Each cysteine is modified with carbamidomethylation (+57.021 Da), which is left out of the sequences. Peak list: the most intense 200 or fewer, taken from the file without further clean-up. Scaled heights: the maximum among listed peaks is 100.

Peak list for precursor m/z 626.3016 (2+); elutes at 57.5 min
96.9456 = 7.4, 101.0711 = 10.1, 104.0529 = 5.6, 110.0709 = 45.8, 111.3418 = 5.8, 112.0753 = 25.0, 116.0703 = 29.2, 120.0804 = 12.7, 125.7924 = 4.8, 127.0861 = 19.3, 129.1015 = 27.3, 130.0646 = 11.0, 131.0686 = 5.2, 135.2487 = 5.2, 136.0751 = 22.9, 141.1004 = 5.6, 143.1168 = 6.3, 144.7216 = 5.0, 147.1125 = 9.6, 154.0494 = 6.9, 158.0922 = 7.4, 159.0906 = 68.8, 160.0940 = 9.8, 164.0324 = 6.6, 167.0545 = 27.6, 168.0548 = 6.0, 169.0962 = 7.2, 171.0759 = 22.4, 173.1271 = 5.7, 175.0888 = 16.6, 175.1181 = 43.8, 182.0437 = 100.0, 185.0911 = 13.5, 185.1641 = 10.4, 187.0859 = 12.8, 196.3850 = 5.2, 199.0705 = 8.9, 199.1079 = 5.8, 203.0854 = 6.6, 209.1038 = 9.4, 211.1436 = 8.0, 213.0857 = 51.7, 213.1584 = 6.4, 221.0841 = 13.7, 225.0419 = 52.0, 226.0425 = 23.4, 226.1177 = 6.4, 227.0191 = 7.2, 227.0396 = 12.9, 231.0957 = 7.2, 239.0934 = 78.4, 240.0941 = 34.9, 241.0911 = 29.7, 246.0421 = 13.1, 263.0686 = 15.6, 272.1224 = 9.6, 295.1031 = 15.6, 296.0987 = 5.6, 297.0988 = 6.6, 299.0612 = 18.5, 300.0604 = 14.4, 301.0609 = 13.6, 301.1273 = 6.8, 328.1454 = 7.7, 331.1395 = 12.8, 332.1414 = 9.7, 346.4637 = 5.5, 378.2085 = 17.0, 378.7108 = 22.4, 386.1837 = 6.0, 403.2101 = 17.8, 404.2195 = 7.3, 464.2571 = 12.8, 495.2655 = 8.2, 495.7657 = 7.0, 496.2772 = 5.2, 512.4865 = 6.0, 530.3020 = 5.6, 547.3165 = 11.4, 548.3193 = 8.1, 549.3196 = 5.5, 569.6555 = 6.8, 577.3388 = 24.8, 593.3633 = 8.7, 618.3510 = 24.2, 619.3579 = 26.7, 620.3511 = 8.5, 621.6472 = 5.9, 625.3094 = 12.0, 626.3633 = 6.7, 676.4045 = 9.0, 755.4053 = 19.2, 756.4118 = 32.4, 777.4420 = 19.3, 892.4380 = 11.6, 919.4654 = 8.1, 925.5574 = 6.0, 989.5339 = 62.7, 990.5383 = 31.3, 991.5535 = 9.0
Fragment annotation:
175.1181: y1
464.2571: y4
577.3388: y5
676.4045: y6
777.4420: y7
989.5339: y9
495.2655: y9^2
263.0686: b2
158.0922: y1-17
199.0705: b2-64
104.0529: imm M
120.0804: imm F
495.7657: y9^2 M+1
990.5383: y9 M+1
Candidate: DM(+15.99)PDTVLFAAR (90%)
Modified residues: oxidation on M2
Bonds covered: 6 of 10
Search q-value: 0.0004

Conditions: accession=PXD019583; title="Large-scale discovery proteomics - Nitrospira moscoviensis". Material from Nitrospira moscoviensis was analysed. Sample conditions: run type: fraction series; strain: M-1; genome: NZ_CP011801.1; material: cells; medium: NOB mineral salts medium with nitrite; setting: membrane bioreactor, steady state; extract: soluble protein fraction, high pH reversed-phase fractionated; fraction: high pH fraction 5. Protein digestion was performed with trypsin. Acquisition instrument: Q Exactive.